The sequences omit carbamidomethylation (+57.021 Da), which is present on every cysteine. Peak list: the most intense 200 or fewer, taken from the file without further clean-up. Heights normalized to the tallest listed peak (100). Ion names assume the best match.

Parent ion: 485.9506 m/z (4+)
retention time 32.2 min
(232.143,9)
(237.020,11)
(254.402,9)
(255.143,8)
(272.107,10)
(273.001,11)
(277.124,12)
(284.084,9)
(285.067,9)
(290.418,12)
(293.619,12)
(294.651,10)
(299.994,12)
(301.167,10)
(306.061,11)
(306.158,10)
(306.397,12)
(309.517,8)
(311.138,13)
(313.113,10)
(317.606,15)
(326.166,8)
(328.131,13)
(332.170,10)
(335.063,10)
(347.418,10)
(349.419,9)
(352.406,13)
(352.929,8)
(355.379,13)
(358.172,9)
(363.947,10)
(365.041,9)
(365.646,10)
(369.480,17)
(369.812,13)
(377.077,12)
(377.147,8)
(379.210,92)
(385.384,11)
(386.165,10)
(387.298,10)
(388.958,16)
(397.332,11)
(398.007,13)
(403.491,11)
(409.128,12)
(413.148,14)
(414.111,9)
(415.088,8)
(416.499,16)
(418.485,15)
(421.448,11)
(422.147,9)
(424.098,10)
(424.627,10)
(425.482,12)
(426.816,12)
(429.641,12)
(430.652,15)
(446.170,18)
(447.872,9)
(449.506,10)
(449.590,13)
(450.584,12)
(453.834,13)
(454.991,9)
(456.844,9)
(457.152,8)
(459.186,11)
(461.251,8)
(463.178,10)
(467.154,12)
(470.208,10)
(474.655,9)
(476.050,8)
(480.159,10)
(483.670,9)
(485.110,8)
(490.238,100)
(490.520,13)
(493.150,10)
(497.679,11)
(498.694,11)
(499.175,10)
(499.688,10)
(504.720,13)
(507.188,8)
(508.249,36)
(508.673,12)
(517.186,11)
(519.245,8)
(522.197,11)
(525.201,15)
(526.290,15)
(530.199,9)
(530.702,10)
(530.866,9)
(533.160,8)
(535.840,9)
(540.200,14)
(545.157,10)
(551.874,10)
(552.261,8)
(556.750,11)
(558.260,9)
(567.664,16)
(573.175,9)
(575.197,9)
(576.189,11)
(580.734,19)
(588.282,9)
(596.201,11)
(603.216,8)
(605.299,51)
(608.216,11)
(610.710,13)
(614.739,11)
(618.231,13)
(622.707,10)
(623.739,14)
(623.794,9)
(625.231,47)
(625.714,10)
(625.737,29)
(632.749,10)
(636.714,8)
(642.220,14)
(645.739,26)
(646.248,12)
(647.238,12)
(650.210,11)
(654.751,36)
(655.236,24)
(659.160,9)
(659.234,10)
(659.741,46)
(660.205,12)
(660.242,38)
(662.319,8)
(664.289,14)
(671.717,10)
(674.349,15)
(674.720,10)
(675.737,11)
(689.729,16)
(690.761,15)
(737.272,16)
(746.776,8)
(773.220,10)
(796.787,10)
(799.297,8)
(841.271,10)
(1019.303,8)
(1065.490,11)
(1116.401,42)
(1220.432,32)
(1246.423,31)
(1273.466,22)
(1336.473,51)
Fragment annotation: 232.14 is y2 +GR, 379.21 is y3 +F, 508.25 is y4 +E, 605.30 is y5 +P, 530.70 is y9++, 632.75 is y11++ +GF, 625.23 is b11++, 1336.47 is b12 +S, 490.24 is y4-H2O, 588.28 is y5-NH3, 522.20 is y9-NH3++, 623.74 is y11-H2O++, 659.74 is b12-H2O++, 358.17 is int KND, 625.74 is b11++ M+1, 660.24 is b12-H2O++ M+1
Best candidate: GKNDFDGFNTDSPEFGR plus a potassium ion in place of a proton (+37.956 Da), site not determined, about even
Precursor neutral mass: 1939.773 Da

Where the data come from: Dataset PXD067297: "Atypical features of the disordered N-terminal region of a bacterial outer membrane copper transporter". Organism: Caulobacter vibrioides NA1000. Recorded for this sample: strain: NA1000; medium: PYE. Digestion of the proteins employed trypsin. The mass spectrometer used for acquisition was timsTOF Pro.